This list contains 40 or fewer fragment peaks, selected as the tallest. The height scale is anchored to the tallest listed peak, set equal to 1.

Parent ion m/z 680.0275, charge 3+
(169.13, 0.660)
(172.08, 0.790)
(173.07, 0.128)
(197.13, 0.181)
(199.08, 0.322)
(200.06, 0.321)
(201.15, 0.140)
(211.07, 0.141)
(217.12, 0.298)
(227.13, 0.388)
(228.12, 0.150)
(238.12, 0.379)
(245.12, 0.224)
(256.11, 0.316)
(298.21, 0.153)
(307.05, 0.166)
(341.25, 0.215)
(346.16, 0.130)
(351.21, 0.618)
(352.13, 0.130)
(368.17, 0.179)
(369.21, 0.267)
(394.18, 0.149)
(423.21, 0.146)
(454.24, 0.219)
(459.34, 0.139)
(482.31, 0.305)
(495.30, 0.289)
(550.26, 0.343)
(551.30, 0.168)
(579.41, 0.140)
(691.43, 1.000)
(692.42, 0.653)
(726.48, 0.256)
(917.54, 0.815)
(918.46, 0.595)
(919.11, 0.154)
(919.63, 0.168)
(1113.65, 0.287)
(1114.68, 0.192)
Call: (cam)-AAPASILPFPVPEPVTSC(cam)K
Certainty: 35%
Observed mass: 2037.061 Da
Fragment matches: 691.43 [y6], 917.54 [y8], 172.08 [a2], 918.46 [y8 13C], 495.30 [y4], 1113.65 [y10], 454.24 [b9-H2O++], 341.25 [b7++], 1114.68 [y10 13C], 368.17 [b4], 394.18 [y3], 459.34 [y8++], 346.16 [y6++]

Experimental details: Proteins were digested with trypsin. Fragmentation mode: HCD. Fragment masses are of low resolution, good to about 0.5 m/z.